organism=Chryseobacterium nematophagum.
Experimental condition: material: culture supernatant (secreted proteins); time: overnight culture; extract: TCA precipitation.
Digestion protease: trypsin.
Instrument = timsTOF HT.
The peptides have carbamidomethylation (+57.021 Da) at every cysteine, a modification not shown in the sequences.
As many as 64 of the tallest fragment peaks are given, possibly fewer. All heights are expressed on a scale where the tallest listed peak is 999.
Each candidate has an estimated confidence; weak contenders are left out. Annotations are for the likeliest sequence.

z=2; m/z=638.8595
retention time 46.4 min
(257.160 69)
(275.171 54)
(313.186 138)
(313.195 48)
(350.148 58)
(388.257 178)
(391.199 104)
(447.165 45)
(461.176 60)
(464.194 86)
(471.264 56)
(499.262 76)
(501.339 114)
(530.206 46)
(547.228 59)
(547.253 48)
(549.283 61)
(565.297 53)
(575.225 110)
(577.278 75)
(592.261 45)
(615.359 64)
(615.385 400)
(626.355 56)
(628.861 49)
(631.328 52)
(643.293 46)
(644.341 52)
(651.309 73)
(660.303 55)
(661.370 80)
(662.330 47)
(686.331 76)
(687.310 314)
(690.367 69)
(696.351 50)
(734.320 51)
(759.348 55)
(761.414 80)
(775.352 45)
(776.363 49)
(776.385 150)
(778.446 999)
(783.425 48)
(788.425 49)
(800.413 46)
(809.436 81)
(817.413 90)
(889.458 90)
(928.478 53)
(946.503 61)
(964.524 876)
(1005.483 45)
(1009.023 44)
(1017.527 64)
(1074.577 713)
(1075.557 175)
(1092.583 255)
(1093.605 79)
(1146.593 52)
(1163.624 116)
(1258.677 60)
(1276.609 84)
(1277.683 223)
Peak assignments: y2-H2O at 257.16; y2 at 275.17; b3 at 313.19; internal-WY at 350.15; y3 at 388.26; internal-YNI at 391.20; internal-WYN at 464.19; b4 at 499.26; y4 at 501.34; internal-WYNI at 577.28; y5 at 615.39; b5 at 662.33; b6-NH3 at 759.35; y6-NH3 at 761.41; b6 at 776.36; y6 at 778.45; b7 at 889.46; y7 at 964.52; y8-NH3 at 1075.56; y8 at 1092.58; y9-NH3 at 1146.59; y9 at 1163.62
Peptide call: LAQWYNILQK, 99%
Modifications: none; Molecular formula: C61H93N15O15; Calculated monoisotopic mass: 1275.6976 Da; Precursor error: +5.4 ppm; Intensity explained: 53%; Backbone bonds with an ion: 8 of 9; Observed mass: 1275.704 Da